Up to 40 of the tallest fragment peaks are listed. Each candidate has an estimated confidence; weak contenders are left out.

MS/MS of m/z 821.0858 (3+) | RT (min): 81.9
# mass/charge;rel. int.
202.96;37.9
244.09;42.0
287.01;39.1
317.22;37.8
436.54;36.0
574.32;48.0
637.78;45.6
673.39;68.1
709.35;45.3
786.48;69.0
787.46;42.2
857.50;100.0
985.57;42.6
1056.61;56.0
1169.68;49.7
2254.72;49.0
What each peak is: 317.22 -> y3, 574.32 -> y5, 673.39 -> y6, 786.48 -> y7, 857.50 -> y8, 985.57 -> y9, 1056.61 -> y10, 1169.68 -> y11, 244.09 -> AGD internal
Ranked matches:
1) TSDNAGDGTTTATVLAQAIVQEGLK (strong, 90%)
PTMs: none | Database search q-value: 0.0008 | Precursor neutral mass: 2460.236 Da

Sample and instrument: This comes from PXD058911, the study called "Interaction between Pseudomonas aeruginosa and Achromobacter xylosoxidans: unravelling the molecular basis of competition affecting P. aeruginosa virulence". Species in the dataset: Pseudomonas aeruginosa and Achromobacter xylosoxidans. The study examines how interaction with Achromobacter xylosoxidans reduces the virulence of Pseudomonas aeruginosa, using label-free proteomics. Proteins were run briefly into SDS-PAGE, excised as a single band, trypsin-digested, and the peptides analysed label-free by LC-MS/MS on a Q Exactive HF. Cleaved with trypsin. Tandem mass spectra were obtained on Q Exactive HF.